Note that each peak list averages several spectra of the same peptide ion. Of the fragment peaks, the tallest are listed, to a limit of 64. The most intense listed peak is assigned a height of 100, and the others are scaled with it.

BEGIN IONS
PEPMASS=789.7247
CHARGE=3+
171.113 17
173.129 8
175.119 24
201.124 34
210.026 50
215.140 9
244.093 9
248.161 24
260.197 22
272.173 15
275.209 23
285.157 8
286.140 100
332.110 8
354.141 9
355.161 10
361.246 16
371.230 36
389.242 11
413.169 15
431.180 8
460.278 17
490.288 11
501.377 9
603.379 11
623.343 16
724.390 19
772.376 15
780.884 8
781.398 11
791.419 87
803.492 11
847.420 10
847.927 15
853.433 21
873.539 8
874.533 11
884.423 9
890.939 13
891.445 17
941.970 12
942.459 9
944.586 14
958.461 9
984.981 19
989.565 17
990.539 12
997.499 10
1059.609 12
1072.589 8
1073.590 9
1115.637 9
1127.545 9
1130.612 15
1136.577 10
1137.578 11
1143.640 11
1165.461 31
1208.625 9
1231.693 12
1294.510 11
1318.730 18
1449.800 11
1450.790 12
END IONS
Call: IGDISTSN[Deamidated]EMSTADAKEDLIKK
Probability: 0.99
PTMs: deamidation on N8
Molecular formula: C98H167N25O40S
Theoretical neutral mass: 2366.1523 Da
Backbone bonds with an ion: 13 of 21
Protein: Uncharacterized protein YahO (yahO, P75694)
Position in protein: 40-61
Protein's organism: Escherichia coli
Residues the ladder does not order: S5-T6, N8-M10, T12-A13, K16-D18
Fragment assignments:
- y2, 275.209
- y4, 501.377
- y7, 873.539
- y8, 944.586
- y9, 1059.609
- y11, 1231.693
- y12, 1318.730
- y15++, 847.420
- y16++, 890.939
- y18++, 984.981
- y21++, 1127.545
- b2, 171.113
- b3, 286.140
- y14-NH3++, 781.398
- SN[Deamidated]E internal, 332.110
- y15++ isotope, 847.927
- y16++ isotope, 891.445

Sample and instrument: Biological source: Escherichia coli. The method of fragmentation was HCD.